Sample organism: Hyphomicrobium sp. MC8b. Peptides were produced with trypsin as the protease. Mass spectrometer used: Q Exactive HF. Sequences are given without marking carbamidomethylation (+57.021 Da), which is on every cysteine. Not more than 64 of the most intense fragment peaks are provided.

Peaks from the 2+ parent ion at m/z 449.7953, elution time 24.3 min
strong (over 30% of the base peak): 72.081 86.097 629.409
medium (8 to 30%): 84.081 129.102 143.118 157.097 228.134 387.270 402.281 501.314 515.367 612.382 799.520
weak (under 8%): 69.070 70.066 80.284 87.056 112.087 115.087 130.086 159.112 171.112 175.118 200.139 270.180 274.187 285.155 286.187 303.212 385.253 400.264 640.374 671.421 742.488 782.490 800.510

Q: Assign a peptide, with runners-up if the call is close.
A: VGINIVRK (99%)

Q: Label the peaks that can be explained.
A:
303.212 y2
402.281 y3
515.367 y4
629.409 y5
742.488 y6
799.520 y7
400.264 y7^2
157.097 b2
270.180 b3
130.086 y1-NH3
286.187 y2-NH3
385.253 y3-NH3
612.382 y5-NH3
782.490 y7-NH3
129.102 a2
143.118 int GI-CO
171.112 int GI
200.139 int IN-CO
228.134 int IN
285.155 int GIN
72.081 imm. V
84.081 imm. K-NH3
86.097 imm. L/I
87.056 imm. N
112.087 imm. R-NH3